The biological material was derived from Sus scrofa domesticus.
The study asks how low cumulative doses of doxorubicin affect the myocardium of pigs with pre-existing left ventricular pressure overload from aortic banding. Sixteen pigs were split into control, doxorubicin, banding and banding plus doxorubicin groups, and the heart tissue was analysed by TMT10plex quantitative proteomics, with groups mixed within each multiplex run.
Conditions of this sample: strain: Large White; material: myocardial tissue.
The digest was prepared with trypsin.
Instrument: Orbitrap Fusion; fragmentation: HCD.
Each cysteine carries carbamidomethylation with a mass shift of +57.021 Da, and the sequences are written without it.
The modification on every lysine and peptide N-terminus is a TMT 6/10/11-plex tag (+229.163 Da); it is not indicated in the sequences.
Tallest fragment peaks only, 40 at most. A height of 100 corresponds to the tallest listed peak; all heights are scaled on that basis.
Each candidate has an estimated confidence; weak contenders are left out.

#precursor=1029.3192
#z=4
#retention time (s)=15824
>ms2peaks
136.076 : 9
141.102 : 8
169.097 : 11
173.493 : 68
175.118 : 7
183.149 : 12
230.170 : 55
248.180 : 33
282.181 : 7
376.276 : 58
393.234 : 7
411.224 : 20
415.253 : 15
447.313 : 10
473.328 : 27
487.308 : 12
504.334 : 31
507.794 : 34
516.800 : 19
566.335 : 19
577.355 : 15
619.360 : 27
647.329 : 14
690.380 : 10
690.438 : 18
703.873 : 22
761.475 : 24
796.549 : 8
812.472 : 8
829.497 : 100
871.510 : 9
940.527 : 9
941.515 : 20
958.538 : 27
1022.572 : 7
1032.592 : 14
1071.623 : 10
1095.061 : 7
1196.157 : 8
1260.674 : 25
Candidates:
1) YIAIASTTVETAEPEKEVEPALELLEPIDQK (0.90)
Modifications: only the fixed ones
Formula: C177[13C]12H308N37[15N]3O60
Calculated mass: 4113.2593 Da
Error: -2.8 ppm
Backbone bonds with an ion: 12 of 30
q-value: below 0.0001
Protein match: Rab GDP dissociation inhibitor (GDI1, A0A287BJD1)
Taxon: Sus scrofa
Order not shown by the fragments: I2-A3, S6-V18, P20-L24, P27-I28
Ions assigned: y1 (376.28), y2 (504.33), y3 (619.36), y5 (829.50), y5^2 (415.25), y6 (958.54), y7 (1071.62), b1 (393.23), b3 (577.36), b4 (690.44), b5 (761.48), b18^2 (1196.16), b19^2 (1260.67), y2-17 (487.31), y5-17 (812.47), y6-18 (940.53), y6-17 (941.52), b8-18 (1032.59), PA-28 internal (141.10), PA internal (169.10), PAL internal (282.18), EPAL internal (411.22), immonium Y (136.08), whole tag (230.17)